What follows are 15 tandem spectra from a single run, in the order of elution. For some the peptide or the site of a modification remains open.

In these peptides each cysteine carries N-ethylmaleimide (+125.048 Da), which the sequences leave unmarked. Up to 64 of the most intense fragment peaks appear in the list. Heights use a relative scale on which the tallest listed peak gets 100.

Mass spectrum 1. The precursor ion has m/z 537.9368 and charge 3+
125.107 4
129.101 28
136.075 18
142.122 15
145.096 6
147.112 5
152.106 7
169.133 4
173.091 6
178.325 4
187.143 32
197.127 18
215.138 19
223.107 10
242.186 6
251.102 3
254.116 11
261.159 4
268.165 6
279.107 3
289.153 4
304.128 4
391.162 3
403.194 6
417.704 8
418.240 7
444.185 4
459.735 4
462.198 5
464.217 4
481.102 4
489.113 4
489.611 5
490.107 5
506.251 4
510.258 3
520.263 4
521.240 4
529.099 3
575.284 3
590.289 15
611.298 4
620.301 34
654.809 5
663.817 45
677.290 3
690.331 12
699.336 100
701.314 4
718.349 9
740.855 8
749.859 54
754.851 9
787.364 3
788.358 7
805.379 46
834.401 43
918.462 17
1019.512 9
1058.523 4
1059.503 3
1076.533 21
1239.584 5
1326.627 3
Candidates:
- LTASYGTISQGDRDK - 99%
Matched intensity: 77%
Precursor neutral mass: 1610.789 Da
Identified fragments:
y1-H2O 129.101
Imm-Y 136.075
int. TA-CO 145.096
y1 147.112
int. TA 173.091
a2 187.143
b2-H2O 197.127
b2 215.138
int. SY-CO 223.107
int. SY 251.102
b3-H2O 268.165
y7++ 403.194
y3 418.240
int. GDRD 444.185
y8++ 459.735
y9++ 510.258
b6-H2O 575.284
y5 590.289
y11-H2O++ 611.298
y11++ 620.301
y12-H2O++ 654.809
y12++ 663.817
y13-H2O++ 690.331
y13++ 699.336
y6-NH3 701.314
y6 718.349
y14-H2O++ 740.855
y14++ 749.859
y7-H2O 787.364
y7-NH3 788.358
y7 805.379
y8 918.462
y9 1019.512
y10-H2O 1058.523
y10-NH3 1059.503
y10 1076.533
y11 1239.584
y12 1326.627

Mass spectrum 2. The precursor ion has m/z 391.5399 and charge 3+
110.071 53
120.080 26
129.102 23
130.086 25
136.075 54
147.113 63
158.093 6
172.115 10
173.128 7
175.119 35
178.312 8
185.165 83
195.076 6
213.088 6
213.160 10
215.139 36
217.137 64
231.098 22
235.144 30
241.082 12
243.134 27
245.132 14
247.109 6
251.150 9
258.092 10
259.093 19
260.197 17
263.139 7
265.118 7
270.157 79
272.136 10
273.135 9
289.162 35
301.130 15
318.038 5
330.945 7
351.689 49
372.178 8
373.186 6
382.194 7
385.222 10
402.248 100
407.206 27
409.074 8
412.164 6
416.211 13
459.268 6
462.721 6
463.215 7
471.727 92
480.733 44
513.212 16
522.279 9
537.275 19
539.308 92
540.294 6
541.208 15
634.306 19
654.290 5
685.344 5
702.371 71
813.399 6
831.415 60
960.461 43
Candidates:
- VIEEYHLNR - 99%
Matched intensity: 73%
Precursor neutral mass: 1171.598 Da
Identified fragments:
Imm-H 110.071
Imm-Y 136.075
y1-NH3 158.093
y1 175.119
a2 185.165
b2 213.160
int. IE-CO 215.139
int. EE-CO 231.098
int. EE-H2O 241.082
int. IE 243.134
int. HL 251.150
int. EE 259.093
y4++ 270.157
y2-NH3 272.136
int. YH-CO 273.135
y2 289.162
int. YH 301.130
y5++ 351.689
int. IEE 372.178
y3-NH3 385.222
y3 402.248
y6-H2O++ 407.206
y6++ 416.211
y7-H2O++ 471.727
y7++ 480.733
y4-NH3 522.279
y8++ 537.275
y4 539.308
b5 634.306
y5-NH3 685.344
y5 702.371
y6-H2O 813.399
y6 831.415
y7 960.461

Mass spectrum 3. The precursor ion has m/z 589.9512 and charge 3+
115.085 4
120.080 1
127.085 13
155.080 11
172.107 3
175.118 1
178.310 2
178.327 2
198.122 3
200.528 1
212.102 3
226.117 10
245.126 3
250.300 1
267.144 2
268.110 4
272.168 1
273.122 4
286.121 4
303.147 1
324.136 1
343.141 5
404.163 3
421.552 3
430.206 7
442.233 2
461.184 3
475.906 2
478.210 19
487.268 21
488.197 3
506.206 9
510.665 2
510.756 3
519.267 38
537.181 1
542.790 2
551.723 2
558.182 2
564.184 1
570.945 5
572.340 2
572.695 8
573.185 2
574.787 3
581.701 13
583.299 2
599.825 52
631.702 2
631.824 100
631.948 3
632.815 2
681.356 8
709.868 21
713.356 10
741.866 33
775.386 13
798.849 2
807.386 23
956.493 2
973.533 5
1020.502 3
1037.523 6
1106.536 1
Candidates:
- GPMGYPQPGPGGM[Oxidation]PRPR - 99%
Matched intensity: 82%
Precursor neutral mass: 1766.832 Da
Identified fragments:
a2 127.085
b2 155.080
y1 175.118
int. PQ-CO 198.122
int. GPG 212.102
int. PQ 226.117
b3-H2O 268.110
y2 272.168
b3 286.121
b4 343.141
y8++ 442.233
a5 478.210
y10-CH4SO++ 487.268
b5-H2O 488.197
b5 506.206
y10-NH3++ 510.756
y10++ 519.267
y16+++ 570.945
y11-NH3++ 574.787
y11++ 583.299
y12-CH4SO++ 599.825
y12++ 631.824
y13-CH4SO++ 681.356
y14-CH4SO++ 709.868
y13++ 713.356
y14++ 741.866
y15-CH4SO++ 775.386
y15++ 807.386
y10-CH4SO 973.533
y10-NH3 1020.502
y10 1037.523

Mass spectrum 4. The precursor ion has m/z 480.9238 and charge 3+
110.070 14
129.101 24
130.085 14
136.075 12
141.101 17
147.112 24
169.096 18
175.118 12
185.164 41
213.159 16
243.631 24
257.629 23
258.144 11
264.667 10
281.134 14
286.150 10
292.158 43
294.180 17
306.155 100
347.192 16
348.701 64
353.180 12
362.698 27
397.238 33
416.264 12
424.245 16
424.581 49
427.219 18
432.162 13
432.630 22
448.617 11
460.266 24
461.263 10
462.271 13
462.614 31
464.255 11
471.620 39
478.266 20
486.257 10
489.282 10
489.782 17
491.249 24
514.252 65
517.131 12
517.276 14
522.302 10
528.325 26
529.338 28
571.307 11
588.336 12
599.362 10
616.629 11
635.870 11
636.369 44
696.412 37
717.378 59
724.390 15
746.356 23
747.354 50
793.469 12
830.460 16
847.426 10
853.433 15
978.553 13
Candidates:
- HRGYPIEQLAEK - 99%
Matched intensity: 35%
Precursor neutral mass: 1439.750 Da
Identified fragments:
Imm-H 110.070
y1-H2O 129.101
y1-NH3 130.085
Imm-Y 136.075
y1 147.112
b4++ 257.629
y2-H2O 258.144
b5++ 306.155
y3 347.192
b6++ 362.698
b7++ 427.219
a4 486.257
b8++ 491.249
b4 514.252
y5-NH3 571.307
y5 588.336
y6 717.378
b6 724.390
y7 830.460
b7 853.433

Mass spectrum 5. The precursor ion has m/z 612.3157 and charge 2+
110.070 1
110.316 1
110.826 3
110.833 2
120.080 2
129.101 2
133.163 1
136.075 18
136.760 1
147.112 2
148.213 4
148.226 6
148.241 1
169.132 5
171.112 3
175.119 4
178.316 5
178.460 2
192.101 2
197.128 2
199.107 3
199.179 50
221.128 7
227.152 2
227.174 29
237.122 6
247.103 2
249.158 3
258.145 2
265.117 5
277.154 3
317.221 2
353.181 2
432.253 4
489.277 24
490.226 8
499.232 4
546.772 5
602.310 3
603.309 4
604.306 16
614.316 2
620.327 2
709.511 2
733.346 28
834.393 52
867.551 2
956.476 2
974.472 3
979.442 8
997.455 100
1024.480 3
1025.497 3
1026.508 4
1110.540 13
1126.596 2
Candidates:
- ILYTEDGTGVR - 99%
Matched intensity: 81%
Precursor neutral mass: 1222.617 Da
Identified fragments:
Imm-Y 136.075
y1 175.119
a2 199.179
b2 227.174
int. YT-CO 237.122
int. LY-CO 249.158
int. TGV 258.145
int. YT 265.117
int. LY 277.154
y4 432.253
y5 489.277
y9-H2O++ 490.226
y9++ 499.232
y10-H2O++ 546.772
precursor-H2O++ 603.309
y6 604.306
b5 620.327
y7 733.346
y8 834.393
y9-H2O 979.442
y9 997.455
y10 1110.540

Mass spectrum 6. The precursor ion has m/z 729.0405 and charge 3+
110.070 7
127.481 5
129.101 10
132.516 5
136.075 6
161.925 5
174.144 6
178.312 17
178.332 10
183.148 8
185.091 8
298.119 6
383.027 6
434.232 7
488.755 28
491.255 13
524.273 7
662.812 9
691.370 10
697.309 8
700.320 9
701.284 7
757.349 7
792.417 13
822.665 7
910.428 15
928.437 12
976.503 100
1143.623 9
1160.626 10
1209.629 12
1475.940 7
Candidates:
- EAGKPETQSPLAPSTSLGSTAR - 90%
Matched intensity: 58%
Taxon: Rhodotorula toruloides
Precursor neutral mass: 2184.100 Da
Identified fragments:
b4-NH3++ 185.091
y4 434.232
y10++ 488.755
y5 491.255
y11++ 524.273
y7 691.370
y8 792.417
b9-H2O 910.428
b9 928.437
y10 976.503
y12 1160.626

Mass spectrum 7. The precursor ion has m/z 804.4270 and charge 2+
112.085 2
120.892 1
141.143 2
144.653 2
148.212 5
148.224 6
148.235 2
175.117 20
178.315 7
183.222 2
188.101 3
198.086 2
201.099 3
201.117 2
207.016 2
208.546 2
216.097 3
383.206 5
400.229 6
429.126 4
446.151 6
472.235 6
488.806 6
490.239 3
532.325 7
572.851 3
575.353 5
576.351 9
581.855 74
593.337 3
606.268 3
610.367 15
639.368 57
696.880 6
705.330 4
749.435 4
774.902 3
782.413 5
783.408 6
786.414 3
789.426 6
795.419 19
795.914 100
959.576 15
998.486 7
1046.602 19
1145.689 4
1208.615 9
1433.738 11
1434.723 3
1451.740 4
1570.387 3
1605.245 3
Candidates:
- NTDDVSPIRPLPQR - 99%
Matched intensity: 80%
Taxon: Rhodotorula toruloides
Precursor neutral mass: 1606.839 Da
Identified fragments:
Imm-R-NH3 112.085
y1 175.117
a2 188.101
b2-H2O 198.086
b2 216.097
y3-NH3 383.206
y3 400.229
b4-NH3 429.126
b4 446.151
y8++ 488.806
y9++ 532.325
y10-H2O++ 572.851
y10++ 581.855
y5-NH3 593.337
y5 610.367
y11++ 639.368
y12++ 696.880
y6-NH3 749.435
precursor-H2O++ 795.419
precursor-NH3++ 795.914
y8-NH3 959.576
b9 998.486
y9-NH3 1046.602
y10-NH3 1145.689
b11 1208.615
b13 1433.738

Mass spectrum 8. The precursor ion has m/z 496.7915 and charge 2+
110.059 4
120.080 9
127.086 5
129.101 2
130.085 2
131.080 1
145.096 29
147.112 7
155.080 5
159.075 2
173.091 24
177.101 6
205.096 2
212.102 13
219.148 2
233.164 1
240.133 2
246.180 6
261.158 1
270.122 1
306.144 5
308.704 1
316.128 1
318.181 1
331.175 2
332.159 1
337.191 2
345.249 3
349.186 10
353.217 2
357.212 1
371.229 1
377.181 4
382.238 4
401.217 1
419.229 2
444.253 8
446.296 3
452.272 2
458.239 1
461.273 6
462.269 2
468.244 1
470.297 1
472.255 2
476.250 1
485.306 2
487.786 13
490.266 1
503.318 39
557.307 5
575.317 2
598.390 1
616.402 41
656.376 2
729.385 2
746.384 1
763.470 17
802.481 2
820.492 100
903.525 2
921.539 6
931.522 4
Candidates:
- ATGFLGTVVK - 99%
Matched intensity: 88%
Precursor neutral mass: 991.568 Da
Identified fragments:
Imm-F 120.080
y1-H2O 129.101
y1-NH3 130.085
int. TG-CO 131.080
a2 145.096
y1 147.112
b2-H2O 155.080
int. TG 159.075
b2 173.091
int. GF-CO 177.101
int. GF 205.096
b3-H2O 212.102
int. FL-CO 233.164
y2 246.180
int. FL 261.158
int. TGF 306.144
y6++ 308.704
int. GFL 318.181
y3 345.249
a4 349.186
int. GTVV 357.212
int. LGTV 371.229
b4 377.181
y7++ 382.238
int. TGFL 419.229
y4 446.296
y9-H2O++ 452.272
y9++ 461.273
a5 462.269
b5-H2O 472.255
y5-H2O 485.306
precursor-H2O++ 487.786
b5 490.266
y5 503.318
y6-H2O 598.390
y6 616.402
b8-H2O 729.385
y7 763.470
y8-H2O 802.481
y8 820.492
y9-H2O 903.525
y9 921.539

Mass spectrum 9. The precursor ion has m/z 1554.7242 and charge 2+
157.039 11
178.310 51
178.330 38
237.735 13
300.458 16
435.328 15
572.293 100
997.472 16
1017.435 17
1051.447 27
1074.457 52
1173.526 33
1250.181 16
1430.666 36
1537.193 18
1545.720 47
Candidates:
- QQGGGAQQGGQAGAGGPSLAGTVVGNESDPNWR - 60%
- anything else - 40%
Precursor neutral mass: 3107.434 Da
Identified fragments:
y4 572.293
y8 1017.435
b12-NH3 1051.447
y9 1074.457
y10 1173.526
y13 1430.666
precursor-H2O++ 1545.720

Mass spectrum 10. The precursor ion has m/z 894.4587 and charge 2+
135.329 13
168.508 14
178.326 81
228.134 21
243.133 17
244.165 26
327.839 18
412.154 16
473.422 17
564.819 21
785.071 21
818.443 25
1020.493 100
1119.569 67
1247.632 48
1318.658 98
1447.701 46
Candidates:
- VGALEAQVSDLQTEATR - 90%
Matched intensity: 65%
Precursor neutral mass: 1786.903 Da
Identified fragments:
b3 228.134
int. LE 243.133
y7 818.443
y9 1020.493
y10 1119.569
y11 1247.632
y12 1318.658
y13 1447.701

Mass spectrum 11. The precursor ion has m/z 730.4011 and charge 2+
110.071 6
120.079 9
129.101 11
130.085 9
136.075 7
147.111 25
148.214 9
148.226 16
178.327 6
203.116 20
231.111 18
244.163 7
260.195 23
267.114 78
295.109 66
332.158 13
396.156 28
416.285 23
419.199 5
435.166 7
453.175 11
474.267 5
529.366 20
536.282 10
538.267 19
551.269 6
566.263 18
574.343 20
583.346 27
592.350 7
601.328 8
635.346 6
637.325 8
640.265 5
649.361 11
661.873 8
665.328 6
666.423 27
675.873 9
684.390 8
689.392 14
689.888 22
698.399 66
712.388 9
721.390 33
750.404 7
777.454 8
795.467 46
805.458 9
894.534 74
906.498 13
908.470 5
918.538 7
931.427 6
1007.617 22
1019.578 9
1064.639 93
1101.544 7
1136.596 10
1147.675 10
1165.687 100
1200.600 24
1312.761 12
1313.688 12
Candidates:
- M[Oxidation]FTGLVEHLGVIK - 99%
Matched intensity: 80%
Precursor neutral mass: 1458.788 Da
Identified fragments:
Imm-H 110.071
Imm-F 120.079
y1-H2O 129.101
y1-NH3 130.085
y1 147.111
b2-CH4SO 231.111
y2 260.195
a2 267.114
b2 295.109
b3-CH4SO 332.158
b3 396.156
y4 416.285
b4-H2O 435.166
b4 453.175
y5 529.366
a5 538.267
b10++ 551.269
b5 566.263
y11-H2O++ 574.343
y11++ 583.346
b6-CH4SO 601.328
b6 665.328
y6 666.423
precursor-CH4SO++ 698.399
precursor-H2O++ 721.390
y7-H2O 777.454
y7 795.467
y8 894.534
b8 931.427
y9 1007.617
y10 1064.639
b11-CH4SO 1136.596
y11-H2O 1147.675
y11 1165.687
b11 1200.600
y12 1312.761
b12 1313.688

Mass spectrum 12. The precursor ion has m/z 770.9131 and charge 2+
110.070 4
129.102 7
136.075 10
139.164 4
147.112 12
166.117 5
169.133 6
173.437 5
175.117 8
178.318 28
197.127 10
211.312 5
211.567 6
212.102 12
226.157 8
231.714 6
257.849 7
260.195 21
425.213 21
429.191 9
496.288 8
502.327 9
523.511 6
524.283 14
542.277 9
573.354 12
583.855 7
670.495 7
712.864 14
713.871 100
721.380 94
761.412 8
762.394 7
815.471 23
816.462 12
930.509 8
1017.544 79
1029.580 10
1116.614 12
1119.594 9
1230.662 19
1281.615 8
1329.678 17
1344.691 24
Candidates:
- VPNNVSDEIALELK - 99%
Matched intensity: 59%
Precursor neutral mass: 1539.812 Da
Identified fragments:
y1-H2O 129.102
y1 147.112
a2 169.133
b2 197.127
int. PN 212.102
y2 260.195
b4 425.213
a5 496.288
y4 502.327
b5 524.283
y5 573.354
y13-NH3++ 712.864
y13++ 721.380
precursor-NH3++ 762.394
y7 815.471
y8 930.509
y9 1017.544
y10 1116.614
y11 1230.662
b12 1281.615
y12 1344.691

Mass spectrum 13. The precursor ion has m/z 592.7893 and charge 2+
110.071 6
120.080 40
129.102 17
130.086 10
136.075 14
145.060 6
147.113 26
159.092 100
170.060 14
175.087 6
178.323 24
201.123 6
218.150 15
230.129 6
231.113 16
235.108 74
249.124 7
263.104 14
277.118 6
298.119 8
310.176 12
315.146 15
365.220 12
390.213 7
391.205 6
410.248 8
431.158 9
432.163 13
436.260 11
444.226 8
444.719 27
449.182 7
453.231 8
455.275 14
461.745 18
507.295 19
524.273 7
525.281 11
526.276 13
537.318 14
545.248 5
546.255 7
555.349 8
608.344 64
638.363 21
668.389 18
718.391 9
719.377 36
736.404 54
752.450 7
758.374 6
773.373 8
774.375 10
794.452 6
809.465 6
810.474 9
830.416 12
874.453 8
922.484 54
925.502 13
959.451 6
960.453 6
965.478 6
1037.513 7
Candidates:
- DFWQTAAFAK - 99%
Matched intensity: 60%
Precursor neutral mass: 1183.564 Da
Identified fragments:
Imm-F 120.080
y1-H2O 129.102
y1-NH3 130.086
y1 147.113
Imm-W 159.092
y2-NH3 201.123
y2 218.150
a2 235.108
b2 263.104
int. WQ 315.146
y3 365.220
y4 436.260
b3 449.182
y8-NH3++ 453.231
y8++ 461.745
y5 507.295
y9-H2O++ 526.276
y6 608.344
y7-H2O 718.391
y7-NH3 719.377
y7 736.404
y8 922.484

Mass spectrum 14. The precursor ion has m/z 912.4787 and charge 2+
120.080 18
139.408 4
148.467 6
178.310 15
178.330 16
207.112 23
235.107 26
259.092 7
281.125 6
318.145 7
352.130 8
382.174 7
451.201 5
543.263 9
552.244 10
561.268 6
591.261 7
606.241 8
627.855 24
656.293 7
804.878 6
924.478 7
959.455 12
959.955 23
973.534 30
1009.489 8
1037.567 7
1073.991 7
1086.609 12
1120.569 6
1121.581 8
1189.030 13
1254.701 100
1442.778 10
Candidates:
- SFFSTPAISQEQVALAK - 90%
Matched intensity: 56%
Precursor neutral mass: 1822.943 Da
Identified fragments:
Imm-F 120.080
a2 207.112
b2 235.107
b3 382.174
b5-H2O 552.244
y12++ 627.855
y9 973.534
y10 1086.609
y12 1254.701
y14 1442.778

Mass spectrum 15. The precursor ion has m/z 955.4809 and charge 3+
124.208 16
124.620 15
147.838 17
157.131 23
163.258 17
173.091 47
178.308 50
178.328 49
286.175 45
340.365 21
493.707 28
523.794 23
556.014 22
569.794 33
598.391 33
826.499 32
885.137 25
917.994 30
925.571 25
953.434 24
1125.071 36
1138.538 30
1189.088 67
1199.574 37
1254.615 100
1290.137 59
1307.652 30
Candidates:
- TALAMGADDAIHVETAEDQVVEPLAVAK - 90%
Matched intensity: 51%
Precursor neutral mass: 2863.421 Da
Identified fragments:
b2 173.091
b3 286.175
y6 598.391
y8 826.499
y17++ 917.994
y9 925.571
y21++ 1125.071
y23++ 1189.088
y24++ 1254.615
y25++ 1290.137

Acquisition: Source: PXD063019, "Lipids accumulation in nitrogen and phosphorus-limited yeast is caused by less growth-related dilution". The study covers Yarrowia lipolytica and Rhodotorula toruloides. Recorded for this sample: strain: IFO0880; material: cells; method: label-free data-dependent acquisition, Orbitrap Fusion Lumos. The enzyme used for digestion was trypsin. The fragmentation method was HCD.